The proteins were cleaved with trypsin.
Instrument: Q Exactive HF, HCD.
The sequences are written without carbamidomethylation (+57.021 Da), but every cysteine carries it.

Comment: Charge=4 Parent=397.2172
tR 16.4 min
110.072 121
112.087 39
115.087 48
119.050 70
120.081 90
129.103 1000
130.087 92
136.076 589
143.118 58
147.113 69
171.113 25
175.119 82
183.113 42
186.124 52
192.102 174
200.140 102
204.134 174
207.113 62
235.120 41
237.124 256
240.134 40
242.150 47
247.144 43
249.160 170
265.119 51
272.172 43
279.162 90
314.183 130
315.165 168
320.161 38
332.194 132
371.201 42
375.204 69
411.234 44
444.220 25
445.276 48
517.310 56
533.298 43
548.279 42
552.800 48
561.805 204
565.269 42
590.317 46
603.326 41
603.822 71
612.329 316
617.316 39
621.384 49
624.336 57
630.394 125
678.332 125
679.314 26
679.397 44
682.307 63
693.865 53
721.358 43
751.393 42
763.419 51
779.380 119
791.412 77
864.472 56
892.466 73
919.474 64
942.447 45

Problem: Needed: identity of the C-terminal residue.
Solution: That is lysine (K).

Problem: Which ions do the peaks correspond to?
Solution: {"y1 +K": 147.11, "y2 +G": 204.13, "y3 +Q": 332.19, "y4 +L": 445.28, "y6 +PH": 679.40, "y9^2 +TER": 533.30, "y10^2 +G": 561.81, "y11^2 +T": 612.33, "y12^2 +Y": 693.87, "b2 +AK": 200.14, "y1-18": 129.10, "y1-17": 130.09, "y2-18": 186.12, "y3-18": 314.18, "y3-17": 315.17, "y10-18^2": 552.80, "y11-18^2": 603.33, "y11-17^2": 603.82, "b2-17": 183.11, "internal GTER": 444.22, "imm(H)": 110.07, "imm(R-17)": 112.09, "imm(Y)": 136.08}

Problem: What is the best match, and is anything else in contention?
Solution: AKYTGTERPHLQGK (secure)

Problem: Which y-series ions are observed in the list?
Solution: y1, y2, y3, y4, y6, y9, y10, y11 and y12.

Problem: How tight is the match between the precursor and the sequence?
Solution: By calculation the m/z is 397.2166, which means an error of +1.5 ppm.